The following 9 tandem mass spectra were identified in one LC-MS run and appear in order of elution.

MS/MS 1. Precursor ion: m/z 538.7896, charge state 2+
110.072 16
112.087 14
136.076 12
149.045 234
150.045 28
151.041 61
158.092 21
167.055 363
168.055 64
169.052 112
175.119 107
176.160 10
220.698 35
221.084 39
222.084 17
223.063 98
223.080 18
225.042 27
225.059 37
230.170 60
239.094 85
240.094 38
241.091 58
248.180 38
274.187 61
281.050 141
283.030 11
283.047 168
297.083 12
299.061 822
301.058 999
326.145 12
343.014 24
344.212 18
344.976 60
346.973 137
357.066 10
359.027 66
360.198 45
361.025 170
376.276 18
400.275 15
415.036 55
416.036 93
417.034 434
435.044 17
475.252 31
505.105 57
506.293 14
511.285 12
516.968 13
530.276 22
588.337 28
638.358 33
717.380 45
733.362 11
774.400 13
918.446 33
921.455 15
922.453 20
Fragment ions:
175.119	y1
360.198	y3
733.362	y6
344.212	b1
475.252	b2
588.337	b3
717.380	b4
774.400	b5
158.092	y1-NH3
530.276	p-NH3(2+)
112.087	Imm-R-NH3
230.170	tag ion
Sequence: (tmt)-NMIEGQR
Confidence: 0.90

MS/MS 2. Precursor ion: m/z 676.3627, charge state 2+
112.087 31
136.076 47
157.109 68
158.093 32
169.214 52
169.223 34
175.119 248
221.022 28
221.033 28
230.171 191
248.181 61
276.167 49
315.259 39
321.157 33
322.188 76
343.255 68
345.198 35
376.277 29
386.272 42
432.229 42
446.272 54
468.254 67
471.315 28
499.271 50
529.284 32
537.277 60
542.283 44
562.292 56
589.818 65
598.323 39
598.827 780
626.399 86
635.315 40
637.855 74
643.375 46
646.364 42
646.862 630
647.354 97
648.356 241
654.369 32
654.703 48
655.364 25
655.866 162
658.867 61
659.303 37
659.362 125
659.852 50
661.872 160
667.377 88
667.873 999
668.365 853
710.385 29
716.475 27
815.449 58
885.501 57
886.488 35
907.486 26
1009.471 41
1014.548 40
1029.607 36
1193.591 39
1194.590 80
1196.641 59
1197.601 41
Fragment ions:
175.119	y1
537.277	y4
1009.471	y8
343.255	b1
471.315	b2
815.449	b5
886.488	b6
1014.548	b7
157.109	y1-H2O
158.093	y1-NH3
321.157	y2-NH3
315.259	a1
112.087	Imm-R-NH3
136.076	Imm-Y
230.171	tag ion
Sequence: (tmt)-LQQSEAQYR
Confidence: 0.90

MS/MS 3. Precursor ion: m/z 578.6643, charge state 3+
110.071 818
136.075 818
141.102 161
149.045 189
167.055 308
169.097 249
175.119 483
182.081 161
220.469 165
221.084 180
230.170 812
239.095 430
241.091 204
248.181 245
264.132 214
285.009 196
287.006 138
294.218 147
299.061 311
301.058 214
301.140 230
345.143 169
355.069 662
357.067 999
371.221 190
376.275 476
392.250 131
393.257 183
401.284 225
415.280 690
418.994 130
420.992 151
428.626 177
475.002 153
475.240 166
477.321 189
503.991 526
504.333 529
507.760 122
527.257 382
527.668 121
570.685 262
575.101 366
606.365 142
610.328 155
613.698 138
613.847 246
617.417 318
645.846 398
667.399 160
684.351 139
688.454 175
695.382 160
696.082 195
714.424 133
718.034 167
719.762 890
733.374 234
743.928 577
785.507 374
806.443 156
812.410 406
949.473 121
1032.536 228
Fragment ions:
376.275	y1
504.333	y3
617.417	y4
688.454	y5
785.507	y6
393.257	y6(2+)
684.351	b3
812.410	b4
949.473	b5
475.240	b5(2+)
110.071	Imm-H
136.075	Imm-Y
230.170	tag ion
Sequence: (tmt)-YYQQHPALGAK(tmt)
Confidence: 0.99

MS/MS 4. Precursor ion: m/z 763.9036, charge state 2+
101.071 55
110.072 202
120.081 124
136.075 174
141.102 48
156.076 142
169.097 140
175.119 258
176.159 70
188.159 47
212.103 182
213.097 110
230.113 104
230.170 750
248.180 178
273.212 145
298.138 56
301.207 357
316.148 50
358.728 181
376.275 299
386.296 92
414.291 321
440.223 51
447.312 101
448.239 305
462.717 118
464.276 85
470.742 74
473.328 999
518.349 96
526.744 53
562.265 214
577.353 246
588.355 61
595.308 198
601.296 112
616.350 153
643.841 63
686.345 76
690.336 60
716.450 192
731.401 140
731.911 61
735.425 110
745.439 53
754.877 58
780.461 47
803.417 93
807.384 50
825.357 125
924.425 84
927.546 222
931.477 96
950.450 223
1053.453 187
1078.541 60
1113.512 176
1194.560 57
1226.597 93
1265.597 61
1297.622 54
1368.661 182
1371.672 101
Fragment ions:
175.119	y1
950.450	y8
1113.512	y9
1226.597	y10
301.207	b1
414.291	b2
577.353	b3
745.439	b5
273.212	a1
386.296	a2
101.071	Imm-Q
120.081	Imm-F
136.075	Imm-Y
230.170	tag ion
Sequence: (tmt)-AIYPAFSMNQR
Confidence: 0.99

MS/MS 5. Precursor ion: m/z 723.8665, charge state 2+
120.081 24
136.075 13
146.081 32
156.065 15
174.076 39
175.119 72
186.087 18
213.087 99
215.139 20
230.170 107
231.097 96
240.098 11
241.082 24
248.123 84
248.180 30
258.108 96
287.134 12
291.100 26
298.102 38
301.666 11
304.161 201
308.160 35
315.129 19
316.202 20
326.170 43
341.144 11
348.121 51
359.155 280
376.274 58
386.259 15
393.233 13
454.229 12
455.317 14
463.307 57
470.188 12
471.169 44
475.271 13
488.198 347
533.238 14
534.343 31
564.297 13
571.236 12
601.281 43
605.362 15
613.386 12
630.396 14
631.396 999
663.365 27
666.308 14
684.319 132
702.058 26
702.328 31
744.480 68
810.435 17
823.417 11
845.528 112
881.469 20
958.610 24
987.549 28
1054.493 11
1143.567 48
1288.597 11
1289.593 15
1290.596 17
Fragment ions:
175.119	y1
304.161	y2
1054.493	y9
393.233	b1
564.297	b3
663.365	b4
810.435	b5
881.469	b6
1143.567	b8
287.134	y2-NH3
120.081	Imm-F
136.075	Imm-Y
230.170	tag ion
Sequence: (tmt)-YGNVFAFDER
Confidence: 0.90

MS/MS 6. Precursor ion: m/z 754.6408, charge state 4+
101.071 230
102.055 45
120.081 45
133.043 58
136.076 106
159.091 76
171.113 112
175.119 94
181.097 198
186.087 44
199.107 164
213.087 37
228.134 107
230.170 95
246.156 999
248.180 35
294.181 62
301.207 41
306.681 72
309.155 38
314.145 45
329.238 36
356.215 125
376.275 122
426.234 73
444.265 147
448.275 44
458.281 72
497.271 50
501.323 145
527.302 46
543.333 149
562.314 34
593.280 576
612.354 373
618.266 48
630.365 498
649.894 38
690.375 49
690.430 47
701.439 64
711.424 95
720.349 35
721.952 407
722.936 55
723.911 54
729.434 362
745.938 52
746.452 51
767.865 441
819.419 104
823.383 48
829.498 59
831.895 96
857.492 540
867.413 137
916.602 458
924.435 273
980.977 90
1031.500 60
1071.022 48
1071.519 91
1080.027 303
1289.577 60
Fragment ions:
175.119	y1
246.156	y2
181.097	y3(2+)
618.266	y5
767.865	y13(2+)
831.895	y14(2+)
867.413	y15(2+)
924.435	y16(2+)
980.977	y17(2+)
1031.500	y18(2+)
1080.027	y19(2+)
720.349	y19(3+)
329.238	b1
444.265	b2
543.333	b3
630.365	b4
729.434	b5
857.492	b6
823.383	y14-NH3(2+)
1071.022	y19-H2O(2+)
1071.519	y19-NH3(2+)
612.354	b4-H2O
711.424	b5-H2O
701.439	a5
829.498	a6
171.113	int(PT-CO)
186.087	int(NA)
199.107	int(PT)
228.134	int(VQ)
314.145	int(NAQ)
426.234	int(VQPT)
497.271	int(PTINA)
101.071	Imm-Q
120.081	Imm-F
133.043	Imm-C(cam)
230.170	tag ion
Sequence: (tmt)-VDVSVQPTINAQPTVVFGC(cam)RPC(cam)DAR
Confidence: 0.99

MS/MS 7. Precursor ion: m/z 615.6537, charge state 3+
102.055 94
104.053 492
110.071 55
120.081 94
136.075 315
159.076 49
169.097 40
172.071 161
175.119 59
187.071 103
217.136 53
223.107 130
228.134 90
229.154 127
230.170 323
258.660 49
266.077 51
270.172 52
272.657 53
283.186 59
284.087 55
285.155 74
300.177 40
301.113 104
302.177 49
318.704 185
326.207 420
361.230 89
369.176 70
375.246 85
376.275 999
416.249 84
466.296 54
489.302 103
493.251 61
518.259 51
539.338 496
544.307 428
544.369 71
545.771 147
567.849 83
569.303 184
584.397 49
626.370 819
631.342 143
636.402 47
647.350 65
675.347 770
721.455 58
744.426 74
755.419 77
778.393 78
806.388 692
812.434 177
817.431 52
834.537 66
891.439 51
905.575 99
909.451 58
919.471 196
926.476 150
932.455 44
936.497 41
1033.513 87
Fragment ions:
376.275	y1
539.338	y2
270.172	y2(2+)
626.370	y3
755.419	y4
812.434	y5
926.476	y6
416.249	b1
544.307	b2
675.347	b3
806.388	b4
919.471	b5
1033.513	b6
909.451	y6-NH3
647.350	a3
778.393	a4
159.076	int(GE-CO)
172.071	int(NG)
187.071	int(GE)
228.134	int(IN)
285.155	int(ING)
301.113	int(NGE)
102.055	Imm-E
104.053	Imm-M
136.075	Imm-Y
230.170	tag ion
Sequence: (tmt)-WQMMINGESYK(tmt)
Confidence: 0.99

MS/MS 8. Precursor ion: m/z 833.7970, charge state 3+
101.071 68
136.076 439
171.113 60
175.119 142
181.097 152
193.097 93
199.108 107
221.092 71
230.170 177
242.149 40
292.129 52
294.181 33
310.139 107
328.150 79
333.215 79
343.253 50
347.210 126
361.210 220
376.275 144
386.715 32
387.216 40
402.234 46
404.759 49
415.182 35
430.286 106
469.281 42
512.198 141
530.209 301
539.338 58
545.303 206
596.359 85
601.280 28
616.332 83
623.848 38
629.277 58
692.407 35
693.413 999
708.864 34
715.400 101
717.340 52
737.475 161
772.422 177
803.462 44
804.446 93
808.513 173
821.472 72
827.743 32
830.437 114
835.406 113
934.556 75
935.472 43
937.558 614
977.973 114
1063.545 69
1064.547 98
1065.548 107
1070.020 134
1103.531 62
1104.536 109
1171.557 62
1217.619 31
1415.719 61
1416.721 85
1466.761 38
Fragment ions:
376.275	y1
539.338	y2
596.359	y3
693.413	y4
347.210	y4(2+)
821.472	y5
934.556	y6
343.253	b1
430.286	b2
737.475	b5
808.513	b6
937.558	b7
1466.761	b12
804.446	y5-NH3
171.113	int(PT-CO)
181.097	int(PT-H2O)
193.097	int(GY-CO)
199.108	int(PT)
221.092	int(GY)
242.149	int(LQ)
310.139	int(EPT-H2O)
328.150	int(EPT)
415.182	int(PTES)
530.209	int(PTESD)
629.277	int(PTESDV)
101.071	Imm-Q
136.076	Imm-Y
230.170	tag ion
Sequence: (tmt)-ISPPIAEPTESDVLQPGYK(tmt)
Confidence: 0.99

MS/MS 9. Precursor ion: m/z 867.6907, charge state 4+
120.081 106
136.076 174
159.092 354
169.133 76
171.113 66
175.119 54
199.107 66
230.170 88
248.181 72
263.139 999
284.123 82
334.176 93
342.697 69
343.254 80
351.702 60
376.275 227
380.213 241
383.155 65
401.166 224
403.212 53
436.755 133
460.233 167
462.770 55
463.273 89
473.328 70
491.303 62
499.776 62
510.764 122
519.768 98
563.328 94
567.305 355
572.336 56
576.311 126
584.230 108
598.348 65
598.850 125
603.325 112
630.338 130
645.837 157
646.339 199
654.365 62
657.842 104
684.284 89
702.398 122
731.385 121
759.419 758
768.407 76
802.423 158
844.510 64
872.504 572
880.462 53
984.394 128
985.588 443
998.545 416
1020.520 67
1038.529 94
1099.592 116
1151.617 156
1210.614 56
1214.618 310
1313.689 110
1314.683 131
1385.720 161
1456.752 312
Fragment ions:
175.119	y1
403.212	y3
460.233	y4
630.338	y6
731.385	y7
802.423	y8
998.545	y10
499.776	y10(2+)
1099.592	y11
1214.618	y12
1313.689	y13
603.325	b5
702.398	b6
759.419	b7
872.504	b8
985.588	b9
844.510	a8
171.113	int(GI)
199.107	int(PT)
284.123	int(DPA)
401.166	int(PTSD)
584.230	int(PADAND)
159.092	Imm-W
230.170	tag ion
1314.683	y13 isotope
Sequence: (tmt)-AGGSTVGILPTSDPADANDWVDTPVATGLGPMR
Confidence: 0.99

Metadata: The sample is from Oceanidesulfovibrio marinus. Conditions of this sample: run type: fraction series; strain: CS1; material: cells. The enzyme used for digestion was trypsin. Spectra were recorded on Q Exactive Plus using HCD fragmentation.